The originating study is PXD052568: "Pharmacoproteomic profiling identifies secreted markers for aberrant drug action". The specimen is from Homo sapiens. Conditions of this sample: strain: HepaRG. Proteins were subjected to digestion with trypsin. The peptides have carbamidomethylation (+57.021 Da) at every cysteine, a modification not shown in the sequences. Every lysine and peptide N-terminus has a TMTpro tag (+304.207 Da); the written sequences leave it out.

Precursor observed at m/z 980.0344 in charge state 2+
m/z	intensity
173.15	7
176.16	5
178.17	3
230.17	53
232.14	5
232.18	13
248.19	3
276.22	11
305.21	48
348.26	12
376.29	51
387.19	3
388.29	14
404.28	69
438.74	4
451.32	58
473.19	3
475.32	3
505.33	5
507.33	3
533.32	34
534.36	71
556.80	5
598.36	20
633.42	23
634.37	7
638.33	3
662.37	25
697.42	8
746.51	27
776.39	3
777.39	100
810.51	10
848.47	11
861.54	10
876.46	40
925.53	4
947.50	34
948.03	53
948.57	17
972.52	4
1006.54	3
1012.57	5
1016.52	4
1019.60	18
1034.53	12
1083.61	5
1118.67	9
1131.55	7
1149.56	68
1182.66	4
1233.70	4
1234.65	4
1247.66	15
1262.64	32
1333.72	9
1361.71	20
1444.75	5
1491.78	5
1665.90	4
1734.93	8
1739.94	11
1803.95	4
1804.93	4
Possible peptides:
1. VEEDVASDLVM(+15.99)K (99%)
Modifications: oxidation on M11
Elemental formula: C72[13C]14H145N15[15N]4O29S
Error: +0.8 ppm
Protein: UDP-glucose:glycoprotein glucosyltransferase 1 (UGGT1, Q9NYU2)
Residues: 938-949
Observed mass: 1958.054 Da
Peak identities:
y1	451.32
y2	598.36
y3	697.42
y4	810.51
y5	925.53
y6	1012.57
y7	1083.61
y8	1182.66
b1	404.28
b2	533.32
b3	662.37
b4	777.39
b5	876.46
b6	947.50
b7	1034.53
b8	1149.56
b9	1262.64
b10	1361.71
y2-CH4SO	534.36
y3-CH4SO	633.42
y4-CH4SO	746.51
y5-CH4SO	861.54
y6-CH4SO	948.57
y7-CH4SO	1019.60
y8-CH4SO	1118.67
y9-CH4SO	1233.70
y11-CH4SO	1491.78
b7-H2O	1016.52
b8-H2O	1131.55
b11-CH4SO	1444.75
a1	376.29
a2	505.33
a3	634.37
a5	848.47
a7	1006.54
a9	1234.65
a10	1333.72
precursor-CH4SO 2+	948.03
internal-ASDL	387.19
internal-EEDV	473.19
intact tag	305.21